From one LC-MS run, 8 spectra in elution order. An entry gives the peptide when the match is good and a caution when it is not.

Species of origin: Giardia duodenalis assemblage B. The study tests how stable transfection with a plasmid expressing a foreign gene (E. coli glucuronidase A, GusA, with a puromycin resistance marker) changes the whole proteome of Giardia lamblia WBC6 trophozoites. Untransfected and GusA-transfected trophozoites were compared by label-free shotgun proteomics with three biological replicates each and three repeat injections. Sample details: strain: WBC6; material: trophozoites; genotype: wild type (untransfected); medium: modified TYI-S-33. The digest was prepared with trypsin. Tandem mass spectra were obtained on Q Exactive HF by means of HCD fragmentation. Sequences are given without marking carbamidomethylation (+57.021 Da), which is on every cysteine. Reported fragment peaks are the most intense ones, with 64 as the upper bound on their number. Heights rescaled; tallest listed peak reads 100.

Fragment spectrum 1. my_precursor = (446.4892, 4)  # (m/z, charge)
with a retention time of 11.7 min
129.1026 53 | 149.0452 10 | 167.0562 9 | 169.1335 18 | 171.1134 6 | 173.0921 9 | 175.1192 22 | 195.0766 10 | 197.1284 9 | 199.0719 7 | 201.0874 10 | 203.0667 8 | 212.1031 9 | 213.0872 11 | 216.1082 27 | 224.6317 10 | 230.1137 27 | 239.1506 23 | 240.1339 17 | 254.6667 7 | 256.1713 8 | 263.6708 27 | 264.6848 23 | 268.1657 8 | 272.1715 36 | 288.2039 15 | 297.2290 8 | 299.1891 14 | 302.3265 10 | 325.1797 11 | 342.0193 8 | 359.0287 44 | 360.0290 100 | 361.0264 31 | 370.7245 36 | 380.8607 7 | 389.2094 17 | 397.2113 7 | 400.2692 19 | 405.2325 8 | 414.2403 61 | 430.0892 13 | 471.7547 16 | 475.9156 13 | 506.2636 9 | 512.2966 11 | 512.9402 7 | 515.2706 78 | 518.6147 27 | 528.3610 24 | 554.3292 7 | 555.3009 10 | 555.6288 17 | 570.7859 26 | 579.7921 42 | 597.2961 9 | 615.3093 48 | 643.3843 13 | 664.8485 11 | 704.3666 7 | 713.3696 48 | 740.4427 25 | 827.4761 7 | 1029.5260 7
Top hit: TQKPVAESDSPDKKPR (prob. 99%)
Calculated mass: 1781.9272 Da
Peak assignments: 169.1335: PV-CO internal; 171.1134: VA internal; 173.0921: AE-CO internal; 175.1192: y1; 197.1284: PV internal; 201.0874: AE internal; 203.0667: SD internal; 212.1031: b2-H2O; 213.0872: b2-NH3; 230.1137: b2; 256.1713: y4-NH3²⁺; 264.6848: y4²⁺; 268.1657: PVA internal; 272.1715: y2; 370.7245: y6²⁺; 397.2113: PVAE internal; 400.2692: y3; 405.2325: y7-H2O²⁺; 414.2403: y7²⁺; 471.7547: y8²⁺; 475.9156: y13³⁺; 506.2636: y9-H2O²⁺; 515.2706: y9²⁺; 518.6147: y14³⁺; 528.3610: y4; 554.3292: b5; 570.7859: b11²⁺; 579.7921: y10²⁺; 615.3093: y11²⁺; 643.3843: y5; 664.8485: y12²⁺; 704.3666: y13-H2O²⁺; 713.3696: y13²⁺; 740.4427: y6; 827.4761: y7; 1029.5260: y9

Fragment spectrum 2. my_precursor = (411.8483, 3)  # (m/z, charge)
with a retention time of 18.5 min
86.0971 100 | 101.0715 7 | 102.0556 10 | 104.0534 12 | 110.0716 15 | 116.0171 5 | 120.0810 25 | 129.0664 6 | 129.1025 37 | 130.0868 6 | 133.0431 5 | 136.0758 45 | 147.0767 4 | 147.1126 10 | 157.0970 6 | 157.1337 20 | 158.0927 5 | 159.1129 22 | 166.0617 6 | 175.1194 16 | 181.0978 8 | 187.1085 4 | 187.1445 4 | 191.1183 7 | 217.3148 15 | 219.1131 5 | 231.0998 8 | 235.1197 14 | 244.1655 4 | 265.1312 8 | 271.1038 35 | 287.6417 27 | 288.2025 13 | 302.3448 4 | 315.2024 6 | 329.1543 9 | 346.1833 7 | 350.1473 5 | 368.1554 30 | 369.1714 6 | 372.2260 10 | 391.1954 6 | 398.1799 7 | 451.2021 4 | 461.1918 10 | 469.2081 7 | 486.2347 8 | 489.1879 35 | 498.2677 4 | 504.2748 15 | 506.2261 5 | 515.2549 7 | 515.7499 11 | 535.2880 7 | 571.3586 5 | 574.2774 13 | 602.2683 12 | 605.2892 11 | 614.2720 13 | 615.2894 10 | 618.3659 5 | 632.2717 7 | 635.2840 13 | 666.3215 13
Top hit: GRDCLYTPHD (prob. 99%)
Calculated mass: 1232.5244 Da | Taxon: Giardia duodenalis
Peak assignments: 86.0971: imm(L/I); 110.0716: imm(H); 133.0431: imm(C(cam)); 136.0758: imm(Y); 271.1038: y2; 329.1543: b3; 350.1473: y3-H2O; 368.1554: y3; 451.2021: y4-H2O; 461.1918: a4; 469.2081: y4; 489.1879: b4; 574.2774: a5; 602.2683: b5; 632.2717: y5

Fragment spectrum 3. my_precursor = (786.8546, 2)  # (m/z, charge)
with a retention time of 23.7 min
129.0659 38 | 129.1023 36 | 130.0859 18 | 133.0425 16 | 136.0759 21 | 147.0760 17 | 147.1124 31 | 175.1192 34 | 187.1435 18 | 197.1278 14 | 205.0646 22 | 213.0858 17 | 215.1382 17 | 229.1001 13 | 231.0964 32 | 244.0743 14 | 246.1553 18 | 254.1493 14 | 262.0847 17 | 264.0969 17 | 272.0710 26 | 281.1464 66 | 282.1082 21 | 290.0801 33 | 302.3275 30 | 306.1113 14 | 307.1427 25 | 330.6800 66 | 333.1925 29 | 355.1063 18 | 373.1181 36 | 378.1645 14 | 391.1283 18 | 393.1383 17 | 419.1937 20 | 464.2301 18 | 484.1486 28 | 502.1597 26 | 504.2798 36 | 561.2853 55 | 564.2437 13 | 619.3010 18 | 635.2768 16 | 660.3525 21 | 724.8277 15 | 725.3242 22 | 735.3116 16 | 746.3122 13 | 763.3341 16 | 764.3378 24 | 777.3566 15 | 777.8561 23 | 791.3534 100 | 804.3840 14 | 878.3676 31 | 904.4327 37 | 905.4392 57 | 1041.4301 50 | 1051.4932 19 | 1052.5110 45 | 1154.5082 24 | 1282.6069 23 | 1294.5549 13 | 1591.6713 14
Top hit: ITGM(ox)LYDQAEQCK (prob. 99%)
Calculated mass: 1571.6960 Da
Peak assignments: 129.1023: y1-H2O; 130.0859: y1-NH3; 133.0425: imm(C(cam)); 136.0759: imm(Y); 147.1124: y1; 187.1435: a2; 197.1278: b2-H2O; 215.1382: b2; 254.1493: b3-H2O; 306.1113: TGM(ox) internal; 307.1427: y2; 419.1937: b4; 564.2437: y4; 635.2768: y5; 746.3122: y6-NH3; 763.3341: y6; 777.8561: precursor-H2O²⁺; 878.3676: y7; 1041.4301: y8; 1154.5082: y9
Another precursor seems to contribute: ECTEFIGDDSAQAK (2+, m/z 785.84): 290.0801: b2; 391.1283: b3; 504.2798: y5; 619.3010: y6; 791.3534: y8; 904.4327: y9

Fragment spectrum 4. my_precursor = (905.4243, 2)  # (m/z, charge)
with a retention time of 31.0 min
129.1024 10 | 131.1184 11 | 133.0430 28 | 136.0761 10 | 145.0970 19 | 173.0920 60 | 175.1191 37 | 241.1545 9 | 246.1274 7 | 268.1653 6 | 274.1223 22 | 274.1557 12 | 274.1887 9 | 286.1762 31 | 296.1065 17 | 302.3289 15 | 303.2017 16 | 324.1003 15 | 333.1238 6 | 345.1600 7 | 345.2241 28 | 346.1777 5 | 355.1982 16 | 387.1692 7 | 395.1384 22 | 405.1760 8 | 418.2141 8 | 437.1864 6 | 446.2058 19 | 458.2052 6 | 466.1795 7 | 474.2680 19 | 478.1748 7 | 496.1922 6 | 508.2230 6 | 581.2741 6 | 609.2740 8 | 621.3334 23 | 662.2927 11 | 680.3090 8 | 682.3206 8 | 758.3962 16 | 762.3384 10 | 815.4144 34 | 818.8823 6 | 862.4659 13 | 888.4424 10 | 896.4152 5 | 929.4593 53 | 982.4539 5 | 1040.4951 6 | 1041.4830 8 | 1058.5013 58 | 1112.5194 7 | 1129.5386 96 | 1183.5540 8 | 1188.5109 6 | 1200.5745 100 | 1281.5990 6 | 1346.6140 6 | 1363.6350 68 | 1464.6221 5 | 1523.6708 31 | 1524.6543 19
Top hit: TALCYAAENGHFEAVR isolated at M+1 (prob. 90%)
Calculated mass: 1807.8312 Da
Peak assignments: 133.0430: imm(C(cam)); 136.0761: imm(Y); 145.0970: a2; 173.0920: b2; 175.1191: y1; 246.1274: LC-CO internal; 268.1653: b3-H2O; 274.1223: LC internal; 274.1887: y2; 286.1762: b3; 296.1065: CY-CO internal; 324.1003: CY internal; 345.1600: ALC internal; 345.2241: y3; 395.1384: CYA internal; 418.2141: a4; 437.1864: LCY internal; 446.2058: b4; 474.2680: y4; 508.2230: ALCY internal; 581.2741: a5; 609.2740: b5; 621.3334: y5; 662.2927: b6-H2O; 680.3090: b6; 682.3206: y12²⁺; 758.3962: y6; 762.3384: y13²⁺; 815.4144: y7; 818.8823: y14²⁺; 896.4152: precursor-NH3²⁺; 929.4593: y8; 1040.4951: y9-H2O; 1041.4830: y9-NH3; 1058.5013: y9; 1112.5194: y10-NH3; 1129.5386: y10; 1183.5540: y11-NH3; 1188.5109: b11; 1200.5745: y11; 1346.6140: y12-NH3; 1363.6350: y12; 1464.6221: b13; 1523.6708: y13

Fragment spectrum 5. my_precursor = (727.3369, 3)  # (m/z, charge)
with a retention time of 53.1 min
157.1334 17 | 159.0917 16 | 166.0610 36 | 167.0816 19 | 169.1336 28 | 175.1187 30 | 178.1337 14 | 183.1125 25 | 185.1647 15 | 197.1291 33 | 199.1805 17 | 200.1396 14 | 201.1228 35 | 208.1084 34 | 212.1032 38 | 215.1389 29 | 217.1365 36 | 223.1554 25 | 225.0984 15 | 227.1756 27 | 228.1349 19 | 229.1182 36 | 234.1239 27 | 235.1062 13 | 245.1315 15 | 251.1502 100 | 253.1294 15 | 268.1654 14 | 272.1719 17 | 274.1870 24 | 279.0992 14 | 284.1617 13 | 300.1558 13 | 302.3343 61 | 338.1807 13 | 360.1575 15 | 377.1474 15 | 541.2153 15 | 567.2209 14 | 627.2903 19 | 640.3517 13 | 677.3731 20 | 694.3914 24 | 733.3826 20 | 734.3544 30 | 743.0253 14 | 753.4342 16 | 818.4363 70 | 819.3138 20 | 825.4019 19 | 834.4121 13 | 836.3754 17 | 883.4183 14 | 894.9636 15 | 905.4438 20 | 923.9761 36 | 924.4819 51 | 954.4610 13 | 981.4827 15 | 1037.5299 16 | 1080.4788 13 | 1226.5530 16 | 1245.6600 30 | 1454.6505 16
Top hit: LHSAM(ox)AVLDFFLHDCKME (prob. 90%)
Calculated mass: 2178.9901 Da | Taxon: Giardia duodenalis
Peak assignments: 223.1554: a2; 251.1502: b2; 279.0992: y2; 338.1807: b3; 567.2209: y4; 627.2903: b6; 819.3138: y6; 954.4610: b9; 1226.5530: y9; 1454.6505: y11

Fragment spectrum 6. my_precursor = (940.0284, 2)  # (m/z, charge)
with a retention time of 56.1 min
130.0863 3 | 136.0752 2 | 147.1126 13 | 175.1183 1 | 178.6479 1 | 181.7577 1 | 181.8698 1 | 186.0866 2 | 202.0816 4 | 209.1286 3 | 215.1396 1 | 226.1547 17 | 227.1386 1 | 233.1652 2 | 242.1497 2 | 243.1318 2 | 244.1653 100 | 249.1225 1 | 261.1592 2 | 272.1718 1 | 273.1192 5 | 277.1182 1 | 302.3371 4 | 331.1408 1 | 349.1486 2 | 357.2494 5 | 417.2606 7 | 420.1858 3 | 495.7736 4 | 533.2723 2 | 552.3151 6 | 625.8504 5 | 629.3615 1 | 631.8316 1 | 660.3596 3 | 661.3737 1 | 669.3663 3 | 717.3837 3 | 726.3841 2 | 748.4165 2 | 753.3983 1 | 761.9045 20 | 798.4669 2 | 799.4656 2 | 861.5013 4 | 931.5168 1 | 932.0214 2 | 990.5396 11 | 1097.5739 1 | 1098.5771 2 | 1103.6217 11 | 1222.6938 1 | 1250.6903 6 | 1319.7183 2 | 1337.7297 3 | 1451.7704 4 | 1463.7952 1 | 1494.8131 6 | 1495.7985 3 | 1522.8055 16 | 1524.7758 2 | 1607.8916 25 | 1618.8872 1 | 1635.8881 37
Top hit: LFRPFSIELFSNAIPK (prob. 99%)
Calculated mass: 1878.0404 Da | Taxon: Giardia duodenalis
Peak assignments: 130.0863: y1-NH3; 147.1126: y1; 186.0866: NA internal; 202.0816: SN internal; 215.1396: IE-CO internal; 226.1547: y2-H2O; 227.1386: y2-NH3; 233.1652: a2; 243.1318: IE internal; 244.1653: y2; 261.1592: b2; 273.1192: SNA internal; 331.1408: FSN-H2O internal; 349.1486: FSN internal; 357.2494: y3; 417.2606: b3; 420.1858: FSNA internal; 495.7736: b8²⁺; 552.3151: b9²⁺; 625.8504: b10²⁺; 629.3615: y6; 660.3596: b11-H2O²⁺; 669.3663: b11²⁺; 717.3837: b12-H2O²⁺; 726.3841: b12²⁺; 748.4165: b6; 753.3983: b13-NH3²⁺; 761.9045: b13²⁺; 861.5013: b7; 931.5168: precursor-NH3²⁺; 932.0214: precursor-NH3²⁺+i; 990.5396: b8; 1103.6217: b9; 1222.6938: a10; 1250.6903: b10; 1319.7183: b11-H2O; 1337.7297: b11; 1451.7704: b12; 1494.8131: a13; 1522.8055: b13; 1607.8916: a14; 1618.8872: y14; 1635.8881: b14

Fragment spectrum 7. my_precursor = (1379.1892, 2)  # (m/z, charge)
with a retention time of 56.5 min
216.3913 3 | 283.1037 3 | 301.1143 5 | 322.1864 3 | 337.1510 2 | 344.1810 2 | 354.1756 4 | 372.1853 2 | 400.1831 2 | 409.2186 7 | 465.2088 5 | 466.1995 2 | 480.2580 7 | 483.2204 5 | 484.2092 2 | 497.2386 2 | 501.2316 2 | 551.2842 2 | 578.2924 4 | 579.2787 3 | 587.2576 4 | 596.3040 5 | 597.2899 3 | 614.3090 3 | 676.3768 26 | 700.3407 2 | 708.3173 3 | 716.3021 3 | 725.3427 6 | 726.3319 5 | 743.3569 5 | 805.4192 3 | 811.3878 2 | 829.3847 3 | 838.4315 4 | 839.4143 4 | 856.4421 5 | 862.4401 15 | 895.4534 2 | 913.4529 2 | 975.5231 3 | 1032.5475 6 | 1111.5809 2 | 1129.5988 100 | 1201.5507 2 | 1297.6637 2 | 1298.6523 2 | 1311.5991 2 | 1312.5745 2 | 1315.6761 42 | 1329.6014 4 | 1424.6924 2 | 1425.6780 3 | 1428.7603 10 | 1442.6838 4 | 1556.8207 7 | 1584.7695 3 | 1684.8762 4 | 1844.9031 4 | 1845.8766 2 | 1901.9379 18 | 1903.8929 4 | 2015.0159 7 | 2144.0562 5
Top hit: EGNVTLELGCQQIWPGLGEPVASFR (prob. 99%)
Calculated mass: 2756.3592 Da
Peak assignments: 283.1037: b3-H2O; 301.1143: b3; 322.1864: y2; 344.1810: TLE internal; 372.1853: a4; 400.1831: b4; 409.2186: y3; 480.2580: y4; 483.2204: b5-H2O; 501.2316: b5; 551.2842: PGLGEP internal; 596.3040: b6-H2O; 597.2899: b6-NH3; 614.3090: b6; 676.3768: y6; 725.3427: b7-H2O; 726.3319: b7-NH3; 743.3569: b7; 805.4192: y7; 838.4315: b8-H2O; 839.4143: b8-NH3; 856.4421: b8; 862.4401: y8; 895.4534: b9-H2O; 913.4529: b9; 975.5231: y9; 1032.5475: y10; 1111.5809: y11-H2O; 1129.5988: y11; 1201.5507: b11; 1297.6637: y12-H2O; 1298.6523: y12-NH3; 1311.5991: b12-H2O; 1312.5745: b12-NH3; 1315.6761: y12; 1329.6014: b12; 1424.6924: b13-H2O; 1425.6780: b13-NH3; 1428.7603: y13; 1442.6838: b13; 1556.8207: y14; 1684.8762: y15; 1844.9031: y16; 1901.9379: y17; 2015.0159: y18; 2144.0562: y19

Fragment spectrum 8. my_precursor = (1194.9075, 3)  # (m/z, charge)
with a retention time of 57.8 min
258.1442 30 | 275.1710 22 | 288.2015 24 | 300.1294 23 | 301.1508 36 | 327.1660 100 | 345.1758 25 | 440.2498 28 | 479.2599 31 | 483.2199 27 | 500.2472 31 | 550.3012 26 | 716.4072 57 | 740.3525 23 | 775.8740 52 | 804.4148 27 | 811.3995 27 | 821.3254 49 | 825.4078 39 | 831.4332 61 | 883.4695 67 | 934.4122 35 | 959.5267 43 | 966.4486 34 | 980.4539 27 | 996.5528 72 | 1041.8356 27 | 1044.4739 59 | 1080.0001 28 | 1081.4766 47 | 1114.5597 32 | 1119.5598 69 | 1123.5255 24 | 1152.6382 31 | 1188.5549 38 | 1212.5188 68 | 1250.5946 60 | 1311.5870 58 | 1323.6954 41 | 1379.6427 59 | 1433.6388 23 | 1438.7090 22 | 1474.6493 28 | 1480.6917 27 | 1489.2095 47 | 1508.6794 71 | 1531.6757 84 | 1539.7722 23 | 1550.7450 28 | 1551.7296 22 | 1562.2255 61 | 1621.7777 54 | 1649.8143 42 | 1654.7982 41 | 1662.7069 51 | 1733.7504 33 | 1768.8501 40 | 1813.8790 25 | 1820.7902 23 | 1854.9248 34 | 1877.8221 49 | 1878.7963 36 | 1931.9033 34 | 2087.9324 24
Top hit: WGGSFIRP(ox)EATGYGGVYFLEEMCKDNNTVIR (prob. 70%); else W(ox)GGSFIRPEATGYGGVYFLEEMCKDNNTVIR (prob. 20%)
The doubt is over which residue is modified.
Peak assignments, assuming the first: 288.2015: y2; 716.4072: y6; 804.4148: b7; 811.3995: y13²⁺; 831.4332: y7; 959.5267: y8; 966.4486: y15²⁺; 1119.5598: y9; 1250.5946: y10; 1379.6427: y11; 1508.6794: y12; 1621.7777: y13; 1768.8501: y14; 1931.9033: y15